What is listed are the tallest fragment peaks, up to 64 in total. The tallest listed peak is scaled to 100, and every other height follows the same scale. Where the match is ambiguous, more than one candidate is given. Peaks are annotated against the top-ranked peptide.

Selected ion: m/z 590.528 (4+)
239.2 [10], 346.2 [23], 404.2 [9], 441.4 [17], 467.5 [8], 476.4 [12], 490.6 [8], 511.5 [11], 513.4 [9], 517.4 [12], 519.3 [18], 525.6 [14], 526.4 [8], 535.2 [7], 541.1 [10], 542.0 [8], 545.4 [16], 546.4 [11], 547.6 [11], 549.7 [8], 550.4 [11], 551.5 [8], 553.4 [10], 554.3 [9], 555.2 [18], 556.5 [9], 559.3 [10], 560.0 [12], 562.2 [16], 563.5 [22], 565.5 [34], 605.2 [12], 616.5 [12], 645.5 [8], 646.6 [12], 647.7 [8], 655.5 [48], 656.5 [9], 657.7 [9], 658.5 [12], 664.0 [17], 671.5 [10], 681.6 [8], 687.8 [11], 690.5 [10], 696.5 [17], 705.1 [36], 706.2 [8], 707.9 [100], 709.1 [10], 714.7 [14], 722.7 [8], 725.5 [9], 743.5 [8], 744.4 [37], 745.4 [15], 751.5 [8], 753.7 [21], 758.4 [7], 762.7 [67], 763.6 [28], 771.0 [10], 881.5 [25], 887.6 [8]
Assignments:
- 239.2: b(2)
- 476.4: b(8)^2+
- 655.5: y(10)^2+
- 690.5: b(12)^2+ or b(6)-H2O
- 705.1: y(11)^2+
- 707.9: y(17)^3+
- 744.4: y(5)
- 745.4: y(5) M+1
- 762.7: y(12)^2+
- 881.5: y(6)
Peptide candidates: {"THMQD[Dehydrated]LKDVTNNVHYENYR": "50%", "THMQDLKD[Dehydrated]VTNNVHYENYR": "30%", "T[Dehydrated]HMQDLKDVTNNVHYENYR": "5%"}
The doubt is over which residue is modified.

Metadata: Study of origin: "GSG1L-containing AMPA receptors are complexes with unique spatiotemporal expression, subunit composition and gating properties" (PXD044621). Organism of origin: Rattus norvegicus. Digest: trypsin. MS used: LTQ Orbitrap Elite. Fragment m/z values are accurate only to about 0.5.